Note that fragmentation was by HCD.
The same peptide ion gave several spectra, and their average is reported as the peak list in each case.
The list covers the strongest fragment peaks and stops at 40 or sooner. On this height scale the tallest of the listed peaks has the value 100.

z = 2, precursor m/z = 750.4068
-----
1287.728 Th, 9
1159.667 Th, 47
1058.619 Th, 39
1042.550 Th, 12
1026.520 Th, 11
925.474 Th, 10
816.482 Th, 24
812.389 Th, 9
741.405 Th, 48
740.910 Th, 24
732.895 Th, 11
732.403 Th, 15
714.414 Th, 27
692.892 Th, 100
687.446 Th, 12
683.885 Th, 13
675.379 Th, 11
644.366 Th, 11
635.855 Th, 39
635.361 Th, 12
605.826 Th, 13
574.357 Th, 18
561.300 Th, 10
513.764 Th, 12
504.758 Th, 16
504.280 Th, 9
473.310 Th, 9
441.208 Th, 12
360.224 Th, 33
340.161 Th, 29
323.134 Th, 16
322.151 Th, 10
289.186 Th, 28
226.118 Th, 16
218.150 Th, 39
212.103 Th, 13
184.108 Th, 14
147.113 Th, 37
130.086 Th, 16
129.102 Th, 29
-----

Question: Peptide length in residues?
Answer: Its length is 14 residues.

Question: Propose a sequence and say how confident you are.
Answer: NPQTGK[+58.0055]EITIAAAK
Assignment confidence: firm

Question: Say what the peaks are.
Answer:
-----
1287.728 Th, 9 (unassigned)
1159.667 Th, 47 (unassigned)
1058.619 Th, 39 (unassigned)
1042.550 Th, 12 (unassigned)
1026.520 Th, 11 (unassigned)
925.474 Th, 10 (unassigned)
816.482 Th, 24 (y8)
812.389 Th, 9 (unassigned)
741.405 Th, 48 (parent-H2O 2+)
740.910 Th, 24 (unassigned)
732.895 Th, 11 (unassigned)
732.403 Th, 15 (unassigned)
714.414 Th, 27 (unassigned)
692.892 Th, 100 (unassigned)
687.446 Th, 12 (y7)
683.885 Th, 13 (unassigned)
675.379 Th, 11 (unassigned)
644.366 Th, 11 (unassigned)
635.855 Th, 39 (y12-H2O 2+)
635.361 Th, 12 (unassigned)
605.826 Th, 13 (unassigned)
574.357 Th, 18 (y6)
561.300 Th, 10 (unassigned)
513.764 Th, 12 (unassigned)
504.758 Th, 16 (unassigned)
504.280 Th, 9 (unassigned)
473.310 Th, 9 (y5)
441.208 Th, 12 (b4)
360.224 Th, 33 (y4)
340.161 Th, 29 (b3)
323.134 Th, 16 (b3-NH3)
322.151 Th, 10 (b3-H2O)
289.186 Th, 28 (y3)
226.118 Th, 16 (int PQ)
218.150 Th, 39 (y2)
212.103 Th, 13 (b2)
184.108 Th, 14 (a2)
147.113 Th, 37 (y1)
130.086 Th, 16 (y1-NH3)
129.102 Th, 29 (y1-H2O)
-----

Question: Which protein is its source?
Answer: DNA-binding protein HU-beta (hupB, P0ACF4), residues 62 to 75.

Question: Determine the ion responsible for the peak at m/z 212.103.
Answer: Ion b2 is the peak at m/z 212.103: the first 2 residues (NP), charge 1+.

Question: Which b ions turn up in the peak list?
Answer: b2, b3 and b4.